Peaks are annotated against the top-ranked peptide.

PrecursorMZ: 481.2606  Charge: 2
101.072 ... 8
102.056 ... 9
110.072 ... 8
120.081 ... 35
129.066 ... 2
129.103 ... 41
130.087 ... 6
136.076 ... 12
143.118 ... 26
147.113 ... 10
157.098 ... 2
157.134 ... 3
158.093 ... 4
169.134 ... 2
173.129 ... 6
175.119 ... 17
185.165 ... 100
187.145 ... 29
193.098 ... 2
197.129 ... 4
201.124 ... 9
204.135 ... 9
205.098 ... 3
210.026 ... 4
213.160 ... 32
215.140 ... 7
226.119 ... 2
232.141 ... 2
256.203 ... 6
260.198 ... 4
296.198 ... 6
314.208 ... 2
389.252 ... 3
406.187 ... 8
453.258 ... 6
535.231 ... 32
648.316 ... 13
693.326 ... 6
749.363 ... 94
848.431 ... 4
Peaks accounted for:
| m/z | ion |
|---|---|
| 102.06 | imm E |
| 158.09 | y1-NH3 |
| 173.13 | int VT-CO |
| 175.12 | y1 |
| 185.17 | a2 |
| 187.15 | int TI-CO |
| 197.13 | int TI-H2O |
| 201.12 | int VT |
| 213.16 | b2 |
| 215.14 | int TI |
| 232.14 | y2 |
| 296.20 | b3-H2O |
| 314.21 | b3 |
| 406.19 | y3 |
| 535.23 | y4 |
| 648.32 | y5 |
| 749.36 | y6 |
| 848.43 | y7 |
Interpretation: LVTIEC[Propionamide]GR
How sure: 90%
Formula: C40H72N12O13S
Theoretical neutral mass: 960.5063 Da
Cleavages seen: 7 of 7
Source protein: Protein kinase C iota type (Prkci, Q62074)
Protein's organism: Mus musculus
Stretches of unproven order: none

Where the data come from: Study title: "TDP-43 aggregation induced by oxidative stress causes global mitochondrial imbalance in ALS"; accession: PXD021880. Organism of origin: Mus musculus. The peptides come from proteins digested with trypsin. Data were collected on Q Exactive HF. Where isotope peaks gave a fragment's charge, it was converted to its singly charged m/z.